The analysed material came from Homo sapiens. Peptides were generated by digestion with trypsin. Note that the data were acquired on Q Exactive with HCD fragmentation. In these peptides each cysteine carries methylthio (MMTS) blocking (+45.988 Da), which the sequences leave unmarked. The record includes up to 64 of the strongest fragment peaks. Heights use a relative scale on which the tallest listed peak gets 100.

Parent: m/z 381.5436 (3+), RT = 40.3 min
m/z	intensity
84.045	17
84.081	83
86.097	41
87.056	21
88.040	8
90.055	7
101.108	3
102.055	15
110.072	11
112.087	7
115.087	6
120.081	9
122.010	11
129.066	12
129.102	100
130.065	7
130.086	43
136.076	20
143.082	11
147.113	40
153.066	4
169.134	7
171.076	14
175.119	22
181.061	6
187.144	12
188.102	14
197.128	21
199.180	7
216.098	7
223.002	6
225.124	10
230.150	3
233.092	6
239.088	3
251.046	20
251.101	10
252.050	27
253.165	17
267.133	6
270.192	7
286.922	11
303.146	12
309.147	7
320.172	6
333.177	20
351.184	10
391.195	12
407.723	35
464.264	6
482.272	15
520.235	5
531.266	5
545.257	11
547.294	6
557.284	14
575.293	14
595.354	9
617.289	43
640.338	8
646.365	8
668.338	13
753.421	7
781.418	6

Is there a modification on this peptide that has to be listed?
No modification to report.

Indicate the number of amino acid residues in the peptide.
Number of residues: 10.

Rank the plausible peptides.
NTLIRPDGEK - very high

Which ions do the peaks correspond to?
84.045: immonium E-18
84.081: immonium K-17
86.097: immonium L/I
87.056: a(1)
88.040: immonium D
101.108: immonium K
102.055: immonium E
112.087: immonium R-17
129.102: y(1)-18
130.086: y(1)-17
147.113: y(1)
188.102: a(2)
216.098: b(2)
333.177: y(3)
351.184: y(6)(2+)
407.723: y(7)(2+)
464.264: y(8)(2+)
482.272: int IRPD
545.257: y(5)